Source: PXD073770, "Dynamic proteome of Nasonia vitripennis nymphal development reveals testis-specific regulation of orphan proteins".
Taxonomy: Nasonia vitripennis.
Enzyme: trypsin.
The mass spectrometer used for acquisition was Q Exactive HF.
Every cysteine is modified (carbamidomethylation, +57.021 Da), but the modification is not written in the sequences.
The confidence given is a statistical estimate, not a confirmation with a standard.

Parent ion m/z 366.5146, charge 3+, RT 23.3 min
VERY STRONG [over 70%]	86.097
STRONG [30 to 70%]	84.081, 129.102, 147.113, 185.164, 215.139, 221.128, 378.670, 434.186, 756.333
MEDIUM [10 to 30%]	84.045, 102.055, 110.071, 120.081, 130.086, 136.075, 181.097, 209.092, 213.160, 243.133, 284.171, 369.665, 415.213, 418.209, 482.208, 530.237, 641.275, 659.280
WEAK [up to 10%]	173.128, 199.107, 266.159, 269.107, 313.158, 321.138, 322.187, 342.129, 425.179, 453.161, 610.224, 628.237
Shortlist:
1) VLEPEDMHK, probability 99%
Chemical formula: C47H76N12O16S
Error: -0.3 ppm
Matched intensity: 75%
Neutral mass: 1096.522 Da
Identified fragments: 84.045 (immonium E-H2O); 84.081 (immonium K-NH3); 86.097 (immonium L/I); 102.055 (immonium E); 110.071 (immonium H); 129.102 (y1-H2O); 130.086 (y1-NH3); 147.113 (y1); 185.164 (a2); 213.160 (b2); 215.139 (internal LE-CO); 243.133 (internal LE); 266.159 (y2-H2O); 269.107 (internal MH); 284.171 (y2); 321.138 (y5-H2O²⁺); 342.129 (internal PED); 369.665 (y6-H2O²⁺); 378.670 (y6²⁺); 415.213 (y3); 434.186 (y7-H2O²⁺); 530.237 (y4); 610.224 (internal PEDMH); 641.275 (y5-H2O); 659.280 (y5); 756.333 (y6)